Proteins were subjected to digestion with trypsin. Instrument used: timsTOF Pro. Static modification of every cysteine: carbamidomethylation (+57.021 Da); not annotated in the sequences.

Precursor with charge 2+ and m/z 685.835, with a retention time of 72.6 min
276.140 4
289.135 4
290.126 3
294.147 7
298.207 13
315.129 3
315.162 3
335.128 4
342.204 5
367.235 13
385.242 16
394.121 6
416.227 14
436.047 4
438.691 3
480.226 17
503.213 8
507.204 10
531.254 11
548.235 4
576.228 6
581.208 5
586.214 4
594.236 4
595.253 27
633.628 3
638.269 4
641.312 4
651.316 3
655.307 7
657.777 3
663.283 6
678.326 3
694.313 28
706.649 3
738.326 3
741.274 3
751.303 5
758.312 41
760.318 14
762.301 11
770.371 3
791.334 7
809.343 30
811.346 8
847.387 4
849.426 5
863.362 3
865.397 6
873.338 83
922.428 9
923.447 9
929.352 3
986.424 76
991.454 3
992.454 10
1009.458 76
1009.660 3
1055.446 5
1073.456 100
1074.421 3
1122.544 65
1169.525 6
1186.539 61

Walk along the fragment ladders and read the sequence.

The precursor m/z of 685.835 at charge 2+ translates to a neutral mass of 1369.655 Da.

y ions: C-terminus first, starting mass water plus a proton (19.018):
y2 294.147: +275.129 = tentatively F + Q, or K + M(+15.99), order unknown
y3 480.226: +186.079 = W
y4 595.253: +115.027 = D
y5 758.312: +163.059 = Y
y6 873.338: +115.026 = D
y7 986.424: +113.086 = L/I
y8 1073.456: +87.032 = S
y9 1186.539: +113.083 = L/I
Final y -> MH+: 184.12 = tentatively A + L/I, order unknown

Start at 1.007 (a proton) and follow the b series from the N-terminus:
b ion 298.207: +297.200 = an unread stretch
b ion 385.242: +87.035 = S

So far the sequence reads [gap 184.12]LSLDYDW[gap 275.129], with masses in place of the unread parts. Each L may be isoleucine.

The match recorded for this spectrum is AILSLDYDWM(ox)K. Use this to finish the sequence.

Gap 184.12 -> AI (184.121)
Gap 275.129 -> M(ox)K (275.130)
Calculated mass 1369.659 Da; observed 1369.655 Da.

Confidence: 99%
Fragment annotation: [(294.147, "y2"), (298.207, "b3"), (367.235, "b4-18"), (385.242, "b4"), (394.121, "internal-DYD"), (416.227, "y3-64"), (480.226, "y3"), (507.204, "internal-LDYD"), (531.254, "y4-64"), (595.253, "y4"), (641.312, "y10-18^2"), (694.313, "y5-64"), (758.312, "y5"), (809.343, "y6-64"), (873.338, "y6"), (922.428, "y7-64"), (986.424, "y7"), (1009.458, "y8-64"), (1055.446, "y8-18"), (1073.456, "y8"), (1122.544, "y9-64"), (1169.525, "y9-17"), (1186.539, "y9")]